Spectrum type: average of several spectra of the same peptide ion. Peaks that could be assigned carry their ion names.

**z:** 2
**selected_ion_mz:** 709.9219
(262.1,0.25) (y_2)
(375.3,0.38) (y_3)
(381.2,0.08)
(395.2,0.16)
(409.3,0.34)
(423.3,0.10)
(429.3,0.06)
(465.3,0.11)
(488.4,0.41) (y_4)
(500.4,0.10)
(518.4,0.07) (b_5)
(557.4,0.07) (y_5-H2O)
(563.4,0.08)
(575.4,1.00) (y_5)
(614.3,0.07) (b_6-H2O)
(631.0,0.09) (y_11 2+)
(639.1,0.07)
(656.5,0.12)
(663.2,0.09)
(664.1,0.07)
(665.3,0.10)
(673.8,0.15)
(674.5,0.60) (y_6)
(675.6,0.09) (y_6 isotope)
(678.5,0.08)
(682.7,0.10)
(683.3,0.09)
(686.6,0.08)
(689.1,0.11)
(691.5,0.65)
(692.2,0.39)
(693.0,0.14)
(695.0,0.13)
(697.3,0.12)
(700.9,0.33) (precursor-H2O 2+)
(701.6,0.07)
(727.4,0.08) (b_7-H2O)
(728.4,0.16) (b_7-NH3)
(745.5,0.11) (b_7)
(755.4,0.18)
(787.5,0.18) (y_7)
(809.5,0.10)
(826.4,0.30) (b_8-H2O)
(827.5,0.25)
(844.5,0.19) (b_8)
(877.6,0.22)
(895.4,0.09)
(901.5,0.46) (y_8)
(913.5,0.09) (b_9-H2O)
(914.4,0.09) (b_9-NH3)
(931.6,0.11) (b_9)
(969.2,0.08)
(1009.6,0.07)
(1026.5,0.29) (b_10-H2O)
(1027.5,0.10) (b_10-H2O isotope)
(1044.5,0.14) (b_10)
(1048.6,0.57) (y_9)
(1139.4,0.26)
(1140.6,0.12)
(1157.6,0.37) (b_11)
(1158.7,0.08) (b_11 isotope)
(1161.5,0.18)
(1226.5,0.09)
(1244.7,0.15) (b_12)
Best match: ASVLFNLVSLLSR
How sure: 99%
PTMs: none
Formula: C65H111N17O18
Calculated monoisotopic mass: 1417.8293 Da
Share of listed intensity explained: 57%
Organism: Schizosaccharomyces pombe
Residues whose order the peaks leave open: A1-S2, V3-L4

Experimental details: The sample was sourced from Schizosaccharomyces pombe. Peptides were fragmented with CID. MS2 resolution: low (0.5 m/z tolerance).